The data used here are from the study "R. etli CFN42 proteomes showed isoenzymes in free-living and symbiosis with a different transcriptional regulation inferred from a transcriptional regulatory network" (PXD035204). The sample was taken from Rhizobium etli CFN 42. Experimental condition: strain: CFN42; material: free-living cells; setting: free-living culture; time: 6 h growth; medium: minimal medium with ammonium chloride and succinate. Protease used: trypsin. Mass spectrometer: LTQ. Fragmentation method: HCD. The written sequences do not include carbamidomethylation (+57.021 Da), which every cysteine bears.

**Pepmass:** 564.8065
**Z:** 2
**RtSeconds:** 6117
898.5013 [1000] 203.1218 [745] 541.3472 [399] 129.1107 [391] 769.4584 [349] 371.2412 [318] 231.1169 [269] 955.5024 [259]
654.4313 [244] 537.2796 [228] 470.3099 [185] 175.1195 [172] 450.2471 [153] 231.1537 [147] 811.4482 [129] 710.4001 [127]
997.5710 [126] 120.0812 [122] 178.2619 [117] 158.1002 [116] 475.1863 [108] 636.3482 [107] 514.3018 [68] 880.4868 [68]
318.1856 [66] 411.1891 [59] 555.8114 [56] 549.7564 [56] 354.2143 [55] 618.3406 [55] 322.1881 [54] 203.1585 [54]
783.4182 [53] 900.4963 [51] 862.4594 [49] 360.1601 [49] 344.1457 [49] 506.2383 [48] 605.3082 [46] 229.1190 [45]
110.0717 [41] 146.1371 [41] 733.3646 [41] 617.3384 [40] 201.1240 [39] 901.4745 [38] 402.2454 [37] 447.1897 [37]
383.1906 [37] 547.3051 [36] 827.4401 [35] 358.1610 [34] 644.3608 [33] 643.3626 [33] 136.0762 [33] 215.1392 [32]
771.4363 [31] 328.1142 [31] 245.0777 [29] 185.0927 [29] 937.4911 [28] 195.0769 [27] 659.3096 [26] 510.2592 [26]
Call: MVEDLAVPVR (99%)
Theoretical neutral mass: 1127.6009 Da | Backbone bonds with an ion: 8 of 9 | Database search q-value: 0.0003 | Protein match: Pantothenate synthetase (panC, Q2JZU1) | Precursor neutral mass: 1127.598 Da
Peak labels:
175.12: y1
201.12: internal VE-CO
203.12: a2
229.12: internal VE
231.12: b2
245.08: internal ED
344.15: internal VED
354.21: y3-NH3
358.16: internal EDL
360.16: b3
371.24: y3
447.19: a4
470.31: y4
475.19: b4
541.35: y5
654.43: y6
659.31: b6
769.46: y7
880.49: y8-H2O
898.50: y8
997.57: y9